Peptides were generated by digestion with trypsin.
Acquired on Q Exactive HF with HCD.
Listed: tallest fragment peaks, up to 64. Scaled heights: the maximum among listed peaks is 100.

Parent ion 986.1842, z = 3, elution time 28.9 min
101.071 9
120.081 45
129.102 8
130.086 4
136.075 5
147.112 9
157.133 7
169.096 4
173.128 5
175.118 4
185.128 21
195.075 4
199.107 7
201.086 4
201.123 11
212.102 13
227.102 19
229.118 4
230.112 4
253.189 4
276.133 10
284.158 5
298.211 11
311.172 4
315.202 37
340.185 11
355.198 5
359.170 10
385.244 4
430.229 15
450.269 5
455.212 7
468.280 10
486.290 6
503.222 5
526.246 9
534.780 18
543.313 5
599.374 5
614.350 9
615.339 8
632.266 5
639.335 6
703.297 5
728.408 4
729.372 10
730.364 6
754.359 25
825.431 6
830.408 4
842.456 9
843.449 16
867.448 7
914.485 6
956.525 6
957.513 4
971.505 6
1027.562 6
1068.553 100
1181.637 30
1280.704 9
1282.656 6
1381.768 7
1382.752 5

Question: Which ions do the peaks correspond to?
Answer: 101.071 = Imm-Q, 120.081 = Imm-F, 129.102 = y1-H2O, 130.086 = y1-NH3, 147.112 = y1, 157.133 = a2, 169.096 = int. PA, 185.128 = b2, 199.107 = int. PE-CO, 201.086 = int. AE, 201.123 = y2-NH3, 212.102 = int. QT-H2O, 227.102 = int. PE, 229.118 = int. DL, 230.112 = int. QT, 276.133 = int. FQ, 298.211 = b3, 315.202 = y3, 340.185 = int. IPE, 385.244 = b4, 430.229 = y4, 455.212 = int. PEID, 468.280 = b5-H2O, 486.290 = b5, 526.246 = int. PEIDA, 534.780 = y10++, 543.313 = y5, 599.374 = b6, 614.350 = y6, 639.335 = int. PEIDAI, 729.372 = y7, 825.431 = b8-H2O, 842.456 = y8, 843.449 = b8, 956.525 = b9, 971.505 = y9, 1027.562 = b10, 1068.553 = y10, 1181.637 = y11, 1280.704 = y12, 1282.656 = b13-H2O

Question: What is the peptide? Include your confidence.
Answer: LAISTLEDLAEGSFQTVIPEIDAIDPAK 99%

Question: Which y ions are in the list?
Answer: y1, y3, y4, y5, y6, y7, y8, y9, y10, y11 and y12.

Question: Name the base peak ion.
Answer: The m/z 1068.553 peak is y10, meaning the last 10 residues (PEIDAIDPAK), charge 1+.

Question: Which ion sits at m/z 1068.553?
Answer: m/z: 1068.553 | Ion: y10 | Description: the last 10 residues (PEIDAIDPAK), charge 1+